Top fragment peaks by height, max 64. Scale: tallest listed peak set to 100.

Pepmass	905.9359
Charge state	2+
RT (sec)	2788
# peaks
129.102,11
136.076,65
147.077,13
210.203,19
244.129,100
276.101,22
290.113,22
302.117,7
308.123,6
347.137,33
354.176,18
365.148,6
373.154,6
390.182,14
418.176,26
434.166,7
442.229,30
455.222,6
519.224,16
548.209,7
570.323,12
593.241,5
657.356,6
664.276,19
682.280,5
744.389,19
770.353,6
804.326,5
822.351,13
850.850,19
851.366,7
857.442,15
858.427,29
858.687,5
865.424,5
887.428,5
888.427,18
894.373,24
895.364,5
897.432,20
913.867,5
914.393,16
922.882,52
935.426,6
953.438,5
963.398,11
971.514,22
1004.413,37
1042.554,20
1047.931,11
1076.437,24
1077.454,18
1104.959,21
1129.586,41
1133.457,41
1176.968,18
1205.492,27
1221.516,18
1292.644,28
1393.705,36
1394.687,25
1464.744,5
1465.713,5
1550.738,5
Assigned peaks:
y(1): 147.08
y(2): 244.13
y(4): 442.23
y(5): 570.32
y(6): 657.36
y(7): 744.39
y(8): 858.43
y(9): 971.51
y(10): 1042.55
y(11): 1129.59
y(12): 1292.64
y(13): 1393.71
y(14): 1464.74
b(3): 276.10
b(4): 347.14
b(5): 418.18
b(6): 519.22
b(7): 682.28
b(10): 953.44
b(5)-CH4SO: 354.18
b(6)-CH4SO: 455.22
b(7)-H2O: 664.28
b(9)-H2O: 822.35
b(10)-H2O: 935.43
a(5): 390.18
precursor-NH3^2: 897.43
immonium Y: 136.08
Peptide call: GAM(ox)AATYSALNSSKPTPQ - 0.99
Elemental formula: C76H123N21O28S; Calculated monoisotopic mass: 1809.8567 Da; Bond coverage: 14 of 17; Protein match: Ribosomal protein S6 kinase alpha-1 (RPS6KA1, Q15418); Protein positions: 696-713; Organism: Homo sapiens

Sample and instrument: Source species: Homo sapiens. The sample: material: cultured breast cancer cells. These are HCD spectra.